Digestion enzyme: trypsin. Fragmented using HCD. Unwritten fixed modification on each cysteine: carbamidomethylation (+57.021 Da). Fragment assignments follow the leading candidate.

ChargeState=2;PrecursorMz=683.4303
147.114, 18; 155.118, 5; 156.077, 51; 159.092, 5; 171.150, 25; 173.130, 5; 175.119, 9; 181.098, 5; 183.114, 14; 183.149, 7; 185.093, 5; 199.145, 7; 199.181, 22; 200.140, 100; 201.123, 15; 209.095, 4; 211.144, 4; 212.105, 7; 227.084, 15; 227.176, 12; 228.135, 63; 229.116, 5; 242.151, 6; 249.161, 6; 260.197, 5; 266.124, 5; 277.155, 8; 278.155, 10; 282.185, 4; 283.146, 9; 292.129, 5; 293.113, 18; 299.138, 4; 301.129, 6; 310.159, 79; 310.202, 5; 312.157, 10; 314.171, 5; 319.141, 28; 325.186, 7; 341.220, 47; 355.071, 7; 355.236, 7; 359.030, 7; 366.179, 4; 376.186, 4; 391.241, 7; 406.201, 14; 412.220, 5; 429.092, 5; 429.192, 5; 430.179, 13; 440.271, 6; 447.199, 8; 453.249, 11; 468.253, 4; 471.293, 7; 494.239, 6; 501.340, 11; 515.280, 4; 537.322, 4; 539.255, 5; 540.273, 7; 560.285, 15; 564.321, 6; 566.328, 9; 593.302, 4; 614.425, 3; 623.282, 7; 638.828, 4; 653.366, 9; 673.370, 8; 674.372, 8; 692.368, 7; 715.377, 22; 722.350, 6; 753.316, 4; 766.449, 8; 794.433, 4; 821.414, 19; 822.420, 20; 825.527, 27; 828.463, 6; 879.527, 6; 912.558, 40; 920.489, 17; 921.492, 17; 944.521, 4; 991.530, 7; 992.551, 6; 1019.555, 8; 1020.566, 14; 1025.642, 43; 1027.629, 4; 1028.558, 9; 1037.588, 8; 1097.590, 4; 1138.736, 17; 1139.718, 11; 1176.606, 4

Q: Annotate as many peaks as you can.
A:
m/z 147.11: y1 +K
m/z 260.20: y2 +I
m/z 501.34: y4 +QL
m/z 614.43: y5 +I
m/z 825.53: y7 +PN
m/z 912.56: y8 +S
m/z 1025.64: y9 +I
m/z 1138.74: y10 +I
m/z 228.14: b2 +NL
m/z 341.22: b3 +I
m/z 200.14: a2
m/z 299.14: int(SPN)
m/z 325.19: int(PNI)
m/z 355.24: int(IQL)
m/z 412.22: int(ISPN)
m/z 453.25: int(PNIQ)
m/z 566.33: int(PNIQL)

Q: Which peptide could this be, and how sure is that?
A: NLIISPNIQLIK - high, 99%

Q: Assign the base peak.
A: m/z 200.140 is a2: the first 2 residues (NL), charge 1+, minus CO.

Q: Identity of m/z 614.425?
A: mz=614.425; ion=y5; description=the last 5 residues (IQLIK), charge 1+

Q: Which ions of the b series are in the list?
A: b2 and b3.